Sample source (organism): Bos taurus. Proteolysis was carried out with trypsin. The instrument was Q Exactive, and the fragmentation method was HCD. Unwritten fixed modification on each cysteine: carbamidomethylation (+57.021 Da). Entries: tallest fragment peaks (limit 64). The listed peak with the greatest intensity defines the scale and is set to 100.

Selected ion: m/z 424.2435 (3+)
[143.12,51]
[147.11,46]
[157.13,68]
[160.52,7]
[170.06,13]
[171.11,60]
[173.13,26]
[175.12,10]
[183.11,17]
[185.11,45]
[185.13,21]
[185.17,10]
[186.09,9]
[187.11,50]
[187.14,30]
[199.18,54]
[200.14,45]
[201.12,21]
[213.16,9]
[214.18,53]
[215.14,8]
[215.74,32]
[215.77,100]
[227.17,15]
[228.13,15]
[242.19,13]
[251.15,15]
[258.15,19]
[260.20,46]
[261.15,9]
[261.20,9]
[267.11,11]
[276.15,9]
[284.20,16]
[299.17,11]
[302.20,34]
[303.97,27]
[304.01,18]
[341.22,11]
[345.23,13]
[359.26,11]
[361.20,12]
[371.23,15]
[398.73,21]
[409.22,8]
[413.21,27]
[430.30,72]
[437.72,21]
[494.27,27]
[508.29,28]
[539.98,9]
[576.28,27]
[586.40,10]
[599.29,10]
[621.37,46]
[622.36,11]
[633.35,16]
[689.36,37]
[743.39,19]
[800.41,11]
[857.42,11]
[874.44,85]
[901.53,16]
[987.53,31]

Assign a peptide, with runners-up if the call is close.
VAILGQLYHEK (secure)

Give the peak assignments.
147.11 [y_1], 276.15 [y_2], 413.21 [y_3], 576.28 [y_4], 689.36 [y_5], 409.22 [y_6++], 874.44 [y_7], 437.72 [y_7++], 987.53 [y_8], 494.27 [y_8++], 171.11 [b_2], 284.20 [b_3], 258.15 [y_2-H2O], 857.42 [y_7-NH3], 143.12 [a_2], 299.17 [internal LGQ]

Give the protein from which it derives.
Coiled-coil domain containing 97 (CCDC97, A0AAA9TZZ2), residues 91 to 101.

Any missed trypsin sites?
It has none.